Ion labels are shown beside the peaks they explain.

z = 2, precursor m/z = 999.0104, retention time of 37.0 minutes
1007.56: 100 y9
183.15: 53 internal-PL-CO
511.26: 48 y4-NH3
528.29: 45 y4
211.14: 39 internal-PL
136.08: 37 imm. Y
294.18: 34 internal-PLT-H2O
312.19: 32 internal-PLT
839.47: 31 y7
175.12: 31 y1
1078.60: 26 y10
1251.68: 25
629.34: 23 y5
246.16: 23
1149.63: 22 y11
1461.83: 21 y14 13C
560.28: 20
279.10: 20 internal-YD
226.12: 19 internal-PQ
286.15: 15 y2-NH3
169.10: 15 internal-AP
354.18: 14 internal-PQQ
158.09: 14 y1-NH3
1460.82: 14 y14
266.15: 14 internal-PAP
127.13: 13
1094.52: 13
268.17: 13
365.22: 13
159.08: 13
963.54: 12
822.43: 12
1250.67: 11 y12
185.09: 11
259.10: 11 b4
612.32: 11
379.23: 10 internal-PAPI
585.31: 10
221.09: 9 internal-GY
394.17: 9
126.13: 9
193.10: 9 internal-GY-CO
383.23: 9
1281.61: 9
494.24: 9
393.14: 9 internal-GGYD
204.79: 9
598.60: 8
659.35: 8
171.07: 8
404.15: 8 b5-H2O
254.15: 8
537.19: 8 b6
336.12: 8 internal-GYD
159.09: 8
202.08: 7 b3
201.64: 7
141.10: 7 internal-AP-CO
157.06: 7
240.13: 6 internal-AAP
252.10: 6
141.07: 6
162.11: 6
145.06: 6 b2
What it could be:
  SGGGYDPLTAAPAPITPQQR: 99%
PTMs: none; Chemical formula: C87H137N25O29; Theoretical neutral mass: 1996.0014 Da; Precursor mass error: +2.4 ppm; Intensity explained: 71%; Cleavages seen: 12 of 19; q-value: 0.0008; Precursor neutral mass: 1996.006 Da

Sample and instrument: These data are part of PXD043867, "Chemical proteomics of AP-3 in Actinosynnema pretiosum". Organism: Actinosynnema pretiosum. Recorded for this sample: strain: ATCC 31280; material: mycelium cell lysate; genotype: wild type; extract: photoaffinity probe pull-down, streptavidin enrichment; tmt mix: dead-YNE control probe (126) and QG-YNE AP-3 probe (127). The sample was digested using trypsin. MS2 spectra: HCD, acquired on Orbitrap Fusion Lumos.